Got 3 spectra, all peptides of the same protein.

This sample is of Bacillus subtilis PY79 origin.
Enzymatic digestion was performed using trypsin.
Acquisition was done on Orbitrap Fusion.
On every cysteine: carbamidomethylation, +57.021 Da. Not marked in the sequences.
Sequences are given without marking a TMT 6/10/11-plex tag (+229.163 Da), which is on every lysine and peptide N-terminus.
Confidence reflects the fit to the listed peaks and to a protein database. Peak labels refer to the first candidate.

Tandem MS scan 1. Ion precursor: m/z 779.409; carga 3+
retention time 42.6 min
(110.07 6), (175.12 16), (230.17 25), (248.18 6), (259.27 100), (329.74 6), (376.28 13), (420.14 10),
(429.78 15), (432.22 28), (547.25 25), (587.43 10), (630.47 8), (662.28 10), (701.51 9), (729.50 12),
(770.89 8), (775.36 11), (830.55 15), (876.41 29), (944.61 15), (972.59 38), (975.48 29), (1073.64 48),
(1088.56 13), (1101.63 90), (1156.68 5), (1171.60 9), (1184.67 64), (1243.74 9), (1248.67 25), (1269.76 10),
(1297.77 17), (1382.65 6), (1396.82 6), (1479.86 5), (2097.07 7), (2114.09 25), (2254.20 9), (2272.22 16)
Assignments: 175.12 y1, 230.17 intact tag, 329.74 b2 2+, 429.78 b4 2+, 432.22 y3, 547.25 y4, 587.43 b1, 630.47 a2, 662.28 y5, 701.51 a3, 729.50 b3, 775.36 y6, 876.41 y7, 972.59 b5, 975.48 y8, 1073.64 a6, 1088.56 y9, 1101.63 b6, 1171.60 y10-CH4SO, 1184.67 b7-CH4SO, 1248.67 b7, 1396.82 b9-CH4SO
Peptide: KAAENEM[Oxidation]IVTLDDQER, probability 99%

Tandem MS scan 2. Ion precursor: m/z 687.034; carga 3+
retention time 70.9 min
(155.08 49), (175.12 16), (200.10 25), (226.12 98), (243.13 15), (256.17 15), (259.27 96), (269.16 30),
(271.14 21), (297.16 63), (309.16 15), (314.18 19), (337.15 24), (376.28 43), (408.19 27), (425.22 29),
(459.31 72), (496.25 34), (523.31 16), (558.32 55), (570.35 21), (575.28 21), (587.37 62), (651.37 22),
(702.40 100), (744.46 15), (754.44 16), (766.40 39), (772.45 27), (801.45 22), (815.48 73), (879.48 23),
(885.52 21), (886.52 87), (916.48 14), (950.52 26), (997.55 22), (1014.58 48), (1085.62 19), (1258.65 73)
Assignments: 175.12 y1, 558.32 b3, 575.28 y5, 744.46 a5, 754.44 b5-H2O, 772.45 b5, 801.45 y7, 916.48 y8, 997.55 b7-NH3, 1014.58 b7, 1258.65 b9
Peptide: RGDITIEEDLIEEAAR, probability 99%

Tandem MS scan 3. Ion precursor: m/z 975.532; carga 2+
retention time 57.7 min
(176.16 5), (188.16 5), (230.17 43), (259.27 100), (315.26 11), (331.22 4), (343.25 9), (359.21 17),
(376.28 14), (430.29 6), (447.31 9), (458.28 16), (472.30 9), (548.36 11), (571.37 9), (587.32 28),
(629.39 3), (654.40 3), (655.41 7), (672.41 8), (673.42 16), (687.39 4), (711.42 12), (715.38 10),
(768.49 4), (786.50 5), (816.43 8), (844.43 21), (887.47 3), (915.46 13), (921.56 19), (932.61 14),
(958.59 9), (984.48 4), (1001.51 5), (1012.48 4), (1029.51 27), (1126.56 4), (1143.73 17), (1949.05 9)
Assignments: 230.17 intact tag, 315.26 a1, 343.25 b1, 376.28 y1, 430.29 y2-NH3, 447.31 y2, 472.30 b2, 548.36 y3, 587.32 b3, 687.39 a4, 711.42 y4, 715.38 b4, 816.43 a5, 844.43 b5, 887.47 a6, 915.46 b6, 921.56 y6, 1001.51 a7, 1012.48 b7-NH3, 1029.51 b7, 1126.56 b8
Peptide: IEDQEANPLYTAK, probability 99%

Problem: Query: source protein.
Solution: Phenylalanine--tRNA ligase beta subunit (pheT, P17922).

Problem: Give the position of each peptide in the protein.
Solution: IEDQEANPLYTAK (216-228), KAAENEMIVTLDDQER (289-304), RGDITIEEDLIEEAAR (460-475).

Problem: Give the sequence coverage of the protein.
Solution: In residues: 45 of 804, or 6%.